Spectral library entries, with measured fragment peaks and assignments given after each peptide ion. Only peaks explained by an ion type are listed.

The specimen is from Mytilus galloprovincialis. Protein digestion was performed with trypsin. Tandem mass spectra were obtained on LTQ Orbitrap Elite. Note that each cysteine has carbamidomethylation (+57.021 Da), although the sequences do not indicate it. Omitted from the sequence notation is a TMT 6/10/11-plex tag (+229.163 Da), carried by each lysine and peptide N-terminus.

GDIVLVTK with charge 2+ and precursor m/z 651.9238
230.170 78 cleaved tag
259.195 3 a1
287.191 10 b1
376.276 28 y1
402.218 94 b2
459.309 5 y2-H2O
477.323 33 y2
487.306 14 a3
515.302 55 b3
576.394 30 y3
586.375 19 a4
614.371 89 b4
689.477 47 y4
699.456 9 a5
727.454 100 b5
788.546 26 y5
798.525 9 a6
826.526 51 b6
901.619 8 y6
909.565 4 b7-H2O
927.570 5 b7
1016.651 5 y7
1302.836 15 precursor
ID confidence: 99%

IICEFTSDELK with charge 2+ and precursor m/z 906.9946
230.170 100 cleaved tag
315.259 35 a1
343.254 34 b1
376.275 24 y1
616.371 9 b3
618.399 8 y3
745.407 25 b4
892.484 10 b5
921.511 14 y6
993.517 11 b6
1195.583 11 b8
ID confidence: 99%

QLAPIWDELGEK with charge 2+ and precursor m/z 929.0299
141.102 2 int AP-CO
159.091 7 imm W
169.097 4 int AP
183.149 10 int PI-CO
211.144 6 int PI
230.170 75 cleaved tag
282.181 3 int LAP
302.113 3 int WD
330.233 37 a1
358.228 100 b1
376.275 27 y1
397.222 2 int PIW
431.156 6 int WDE
443.318 23 a2
471.312 91 b2
505.318 10 y2
512.250 15 int PIWD
514.355 15 a3
542.349 82 b3
544.237 2 int IWDE
562.339 39 y3
639.403 7 b4
641.292 8 int PIWDE
675.422 24 y4
724.490 11 a5
752.487 23 b5
754.373 4 int PIWDEL
786.453 8 y5-H2O
804.465 32 y5
901.484 3 y6-H2O
919.494 29 y6
1036.561 2 b7-NH3
1053.592 17 b7
1105.570 45 y7
1182.637 7 b8
1218.652 6 y8
1267.724 3 a9
1295.712 2 b9
1297.701 7 y9-H2O
1315.709 74 y9
1352.738 2 b10
1386.743 11 y10
1481.773 3 b11
1499.828 14 y11
1857.044 8 precursor
ID confidence: 99%